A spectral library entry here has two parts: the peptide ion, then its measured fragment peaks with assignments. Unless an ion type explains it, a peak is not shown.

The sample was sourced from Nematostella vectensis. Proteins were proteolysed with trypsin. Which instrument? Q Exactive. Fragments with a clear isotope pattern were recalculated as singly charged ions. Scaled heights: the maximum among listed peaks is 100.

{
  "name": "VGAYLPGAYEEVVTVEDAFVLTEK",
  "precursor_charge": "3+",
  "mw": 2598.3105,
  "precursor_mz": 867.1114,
  "peaks": [[183.113, 10, "int VT-H2O"], [201.124, 13, "int VT"], [226.118, 6, "int PGA"], [228.135, 9, "b3"], [292.129, 25, "int GAY"], [363.201, 6, "a4"], [377.207, 36, "y3"], [389.183, 9, "int PGAY"], [391.199, 7, "b4"], [405.213, 36, "int GAYL"], [476.289, 13, "a5"], [490.288, 37, "y4"], [504.281, 38, "b5"], [518.227, 9, "int PGAYE"], [589.357, 8, "y5"], [626.316, 5, "y11^2"], [729.395, 6, "b8"], [736.429, 22, "y6"], [807.456, 6, "y7"], [892.458, 8, "b9"], [922.479, 22, "y8"], [1051.525, 100, "y9"], [1150.562, 61, "b11"], [1249.612, 36, "b12"], [1251.659, 38, "y11"], [1350.692, 11, "y12"]]
}
ID confidence: 0.99